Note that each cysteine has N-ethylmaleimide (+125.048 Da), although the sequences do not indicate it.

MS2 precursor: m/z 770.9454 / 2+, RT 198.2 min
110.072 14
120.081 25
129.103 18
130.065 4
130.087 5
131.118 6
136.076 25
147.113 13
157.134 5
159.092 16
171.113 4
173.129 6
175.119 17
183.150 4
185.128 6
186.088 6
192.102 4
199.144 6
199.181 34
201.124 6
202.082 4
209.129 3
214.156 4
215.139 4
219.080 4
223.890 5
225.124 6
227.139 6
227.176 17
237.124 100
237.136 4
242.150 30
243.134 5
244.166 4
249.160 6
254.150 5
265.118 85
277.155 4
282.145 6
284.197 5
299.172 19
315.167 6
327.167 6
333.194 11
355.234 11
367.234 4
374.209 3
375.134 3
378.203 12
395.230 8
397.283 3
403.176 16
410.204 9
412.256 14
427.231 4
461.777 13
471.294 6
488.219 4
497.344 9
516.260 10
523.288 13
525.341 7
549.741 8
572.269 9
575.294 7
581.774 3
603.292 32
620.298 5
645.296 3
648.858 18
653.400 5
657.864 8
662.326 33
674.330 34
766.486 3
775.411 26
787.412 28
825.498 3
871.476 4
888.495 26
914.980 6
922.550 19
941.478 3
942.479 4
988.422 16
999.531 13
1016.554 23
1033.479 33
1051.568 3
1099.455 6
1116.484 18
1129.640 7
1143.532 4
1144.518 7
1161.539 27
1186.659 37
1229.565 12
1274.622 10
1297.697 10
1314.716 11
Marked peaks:
147.113  y1+
333.194  y2+
575.294  y4+
662.326  y5+
775.411  y6+
888.495  y7+
1016.554  y8+
1129.640  y9+
1186.659  y10+
1314.716  y11+
657.864  y11++
227.176  b2+
355.234  b3+
412.256  b4+
525.341  b5+
653.400  b6+
766.486  b7+
129.103  y1-H2O+
130.087  y1-NH3+
645.296  y5-NH3+
871.476  y7-NH3+
999.531  y8-NH3+
1297.697  y11-NH3+
648.858  y11-H2O++
395.230  b4-NH3+
199.181  a2+
497.344  a5+
299.172  int(LQG)
315.167  int(LSN)
427.231  int(QGLQ)
159.092  W immonium
Ranking:
* LLQGLQLLSNQWK (0.99)
Modified residues: none | Precursor error: -0.7 ppm | Share of listed intensity explained: 34% | Organism: Drosophila melanogaster | Stretches of unproven order: N10-Q11

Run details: Material from Drosophila melanogaster was analysed. Conditions of this sample: strain: S2R+; material: cells; genotype: control knockdown (lacZ dsRNA). Peptides were generated by digestion with trypsin. Spectra from Q Exactive Plus, fragmentation method HCD.